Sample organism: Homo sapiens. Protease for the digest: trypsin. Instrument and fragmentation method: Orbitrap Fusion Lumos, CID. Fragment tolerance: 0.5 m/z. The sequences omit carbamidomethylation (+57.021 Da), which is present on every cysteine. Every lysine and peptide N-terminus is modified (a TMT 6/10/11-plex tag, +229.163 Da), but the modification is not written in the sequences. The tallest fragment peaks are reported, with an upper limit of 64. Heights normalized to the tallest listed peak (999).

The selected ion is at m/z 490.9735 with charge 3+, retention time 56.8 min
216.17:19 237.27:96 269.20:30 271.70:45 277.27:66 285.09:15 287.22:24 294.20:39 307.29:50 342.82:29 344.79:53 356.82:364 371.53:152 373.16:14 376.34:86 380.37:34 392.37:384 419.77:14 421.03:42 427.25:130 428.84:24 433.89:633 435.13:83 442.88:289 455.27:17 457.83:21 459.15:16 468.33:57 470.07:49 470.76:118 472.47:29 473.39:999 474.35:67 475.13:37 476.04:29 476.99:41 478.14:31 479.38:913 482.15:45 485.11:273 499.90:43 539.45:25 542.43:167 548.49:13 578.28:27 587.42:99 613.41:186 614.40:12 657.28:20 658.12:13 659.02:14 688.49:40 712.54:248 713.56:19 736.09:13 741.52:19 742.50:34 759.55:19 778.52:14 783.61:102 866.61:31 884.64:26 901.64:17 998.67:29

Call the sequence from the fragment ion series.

The precursor ion (m/z 490.9735, charge 3+) has a neutral mass of 1469.899 Da.

The y ladder begins at 19.018 (water plus a proton) and is read from the C-terminus:
y1 376.34: +357.32 = K(+229.16)
y2 473.39: +97.05 = P
y3 587.42: +114.03 = N
y4 688.49: +101.07 = T
y5 759.55: +71.06 = A
Spacing between the final y ion and MH+: 711.36 = a gap of unknown composition

Take a proton (1.007) as the start and read the b series from the N-terminus:
b? 542.43: +541.42 = a mass that would fit R + R, after taking off the terminal +229.16
b? 613.41: +70.98 = A
b? 712.54: +99.13 = V
b? 783.61: +71.07 = A
b? 884.64: +101.03 = T
b? 998.67: +114.03 = N
Taking water and the last b ion from MH+ leaves 454.23 = a gap (could be K(+229.16) + P, in either order)

Putting the steps together: {541.42}AVATNPK. This is not a full sequence.

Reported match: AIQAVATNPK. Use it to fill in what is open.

541.42 Da is (tmt)-AIQ, whose residues add up to 541.343.
Total: 1469.897 Da calculated, 1469.899 Da from the precursor.

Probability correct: 0.99
Labelled peaks:
mz,ion
237.27,y2++
294.20,y3++
344.79,y4++
356.82,b5++
371.53,y5-H2O++
376.34,y1
380.37,y5++
392.37,b6++
433.89,b7-H2O++
442.88,b7++
473.39,y2
474.35,y2 13C
485.11,prec-H2O+++
499.90,b8++
539.45,b9-H2O++
542.43,b3
587.42,y3
613.41,b4
614.40,b4 13C
688.49,y4
712.54,b5
713.56,b5 13C
742.50,y5-NH3
759.55,y5
783.61,b6
866.61,b7-H2O
884.64,b7
998.67,b8